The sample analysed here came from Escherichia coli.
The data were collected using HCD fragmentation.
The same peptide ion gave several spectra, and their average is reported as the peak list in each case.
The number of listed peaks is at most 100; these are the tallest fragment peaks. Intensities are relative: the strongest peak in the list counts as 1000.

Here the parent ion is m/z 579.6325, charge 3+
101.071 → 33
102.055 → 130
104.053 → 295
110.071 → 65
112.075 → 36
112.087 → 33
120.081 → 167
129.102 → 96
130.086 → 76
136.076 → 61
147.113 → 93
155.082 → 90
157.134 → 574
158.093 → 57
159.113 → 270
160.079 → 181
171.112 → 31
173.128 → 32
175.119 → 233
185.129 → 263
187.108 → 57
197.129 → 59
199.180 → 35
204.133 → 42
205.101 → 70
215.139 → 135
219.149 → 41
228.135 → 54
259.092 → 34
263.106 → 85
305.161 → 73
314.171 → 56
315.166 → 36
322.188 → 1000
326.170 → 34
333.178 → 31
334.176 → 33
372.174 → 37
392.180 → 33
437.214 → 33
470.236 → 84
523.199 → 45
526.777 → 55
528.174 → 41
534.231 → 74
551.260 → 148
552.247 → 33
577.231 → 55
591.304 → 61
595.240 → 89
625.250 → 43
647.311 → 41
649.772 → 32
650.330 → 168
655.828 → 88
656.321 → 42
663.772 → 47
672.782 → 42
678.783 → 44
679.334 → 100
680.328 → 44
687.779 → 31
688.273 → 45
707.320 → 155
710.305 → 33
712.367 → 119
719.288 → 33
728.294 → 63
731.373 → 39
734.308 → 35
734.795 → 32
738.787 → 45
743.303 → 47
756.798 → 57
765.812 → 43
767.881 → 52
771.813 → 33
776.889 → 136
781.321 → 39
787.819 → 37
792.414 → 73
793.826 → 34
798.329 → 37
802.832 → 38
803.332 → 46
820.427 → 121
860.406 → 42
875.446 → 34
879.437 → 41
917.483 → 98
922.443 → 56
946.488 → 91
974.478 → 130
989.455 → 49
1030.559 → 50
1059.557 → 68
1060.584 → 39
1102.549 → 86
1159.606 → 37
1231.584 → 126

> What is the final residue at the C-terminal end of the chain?
Arginine, R.

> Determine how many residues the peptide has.
15 amino acid residues.

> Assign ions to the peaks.
175.119 = y1 +R; 322.188 = y2 +F; 437.214 = y3 +D; 551.260 = y4 +N; 650.330 = y5 +V; 1030.559 = y9; 1159.606 = y10 +E; 655.828 = y11^2+ +E[+21.9819]; 712.367 = y12^2+ +L; 776.889 = y13^2+ +E; 185.129 = b2 +AL; 314.171 = b3 +E; 707.320 = b6 +LE[+21.9819]E; 820.427 = b7 +I; 917.483 = b8 +P; 974.478 = b9 +G; 158.093 = y1-NH3; 305.161 = y2-NH3; 534.231 = y4-NH3; 647.311 = y11-NH3^2+; 767.881 = y13-H2O^2+; 157.134 = a2; 679.334 = a6; 792.414 = a7; 946.488 = a9; 155.082 = PG internal; 171.112 = GI internal; 263.106 = DF internal; 523.199 = ELE[+21.9819]E internal; 102.055 = imm E; 112.087 = imm R-NH3; 120.081 = imm F; 656.321 = y11^2+ 13C; 680.328 = a6 13C

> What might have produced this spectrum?
ALELEEIPGIVNDFR, carrying a sodium ion in place of a proton (+21.982 Da) at an undetermined site
Confidence: 99%